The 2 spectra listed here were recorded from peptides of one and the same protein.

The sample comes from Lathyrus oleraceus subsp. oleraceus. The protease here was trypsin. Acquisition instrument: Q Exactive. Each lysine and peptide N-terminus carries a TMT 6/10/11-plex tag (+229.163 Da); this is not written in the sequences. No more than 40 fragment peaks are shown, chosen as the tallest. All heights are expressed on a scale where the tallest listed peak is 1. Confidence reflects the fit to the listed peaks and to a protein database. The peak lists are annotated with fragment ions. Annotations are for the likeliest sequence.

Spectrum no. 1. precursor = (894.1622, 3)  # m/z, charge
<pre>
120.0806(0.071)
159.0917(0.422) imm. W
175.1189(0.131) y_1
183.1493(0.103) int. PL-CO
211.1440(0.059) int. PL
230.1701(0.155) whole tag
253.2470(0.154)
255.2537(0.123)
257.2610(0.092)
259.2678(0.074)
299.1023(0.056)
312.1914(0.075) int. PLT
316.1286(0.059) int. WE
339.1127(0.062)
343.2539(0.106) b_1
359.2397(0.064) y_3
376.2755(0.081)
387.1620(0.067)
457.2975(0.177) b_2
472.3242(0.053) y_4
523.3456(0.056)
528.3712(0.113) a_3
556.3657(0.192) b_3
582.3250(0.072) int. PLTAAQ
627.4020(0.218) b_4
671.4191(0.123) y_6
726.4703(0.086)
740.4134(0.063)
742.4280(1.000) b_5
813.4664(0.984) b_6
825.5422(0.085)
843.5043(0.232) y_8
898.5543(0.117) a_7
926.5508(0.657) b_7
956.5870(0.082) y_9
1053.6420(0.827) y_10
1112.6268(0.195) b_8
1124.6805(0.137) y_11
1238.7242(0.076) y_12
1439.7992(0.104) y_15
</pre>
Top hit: LNVADAIWEGGSNAPLTAAQILAR (0.99)

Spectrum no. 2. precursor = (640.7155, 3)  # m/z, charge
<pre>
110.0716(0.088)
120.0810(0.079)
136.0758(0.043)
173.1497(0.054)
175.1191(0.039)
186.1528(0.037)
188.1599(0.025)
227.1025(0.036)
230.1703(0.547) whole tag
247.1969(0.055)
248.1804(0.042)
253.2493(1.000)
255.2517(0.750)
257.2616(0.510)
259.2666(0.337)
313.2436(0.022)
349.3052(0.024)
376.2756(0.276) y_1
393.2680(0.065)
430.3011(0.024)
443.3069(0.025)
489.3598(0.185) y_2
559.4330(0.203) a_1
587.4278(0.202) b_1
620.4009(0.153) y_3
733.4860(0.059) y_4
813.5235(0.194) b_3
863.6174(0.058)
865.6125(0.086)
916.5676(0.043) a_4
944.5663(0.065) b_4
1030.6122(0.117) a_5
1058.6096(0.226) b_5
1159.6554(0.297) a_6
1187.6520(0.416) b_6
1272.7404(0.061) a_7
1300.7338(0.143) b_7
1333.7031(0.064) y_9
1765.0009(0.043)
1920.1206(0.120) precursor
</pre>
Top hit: KPEMNELMLK (0.99)

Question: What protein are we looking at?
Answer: Caffeic acid 3-O-methyltransferase (KIW84_010055, A0A9D4YJV1, Pisum sativum).

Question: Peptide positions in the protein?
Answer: LNVADAIWEGGSNAPLTAAQILAR (34-57), KPEMNELMLK (157-166).

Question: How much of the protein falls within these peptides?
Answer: Covered: 34 of 353 residues = 10%.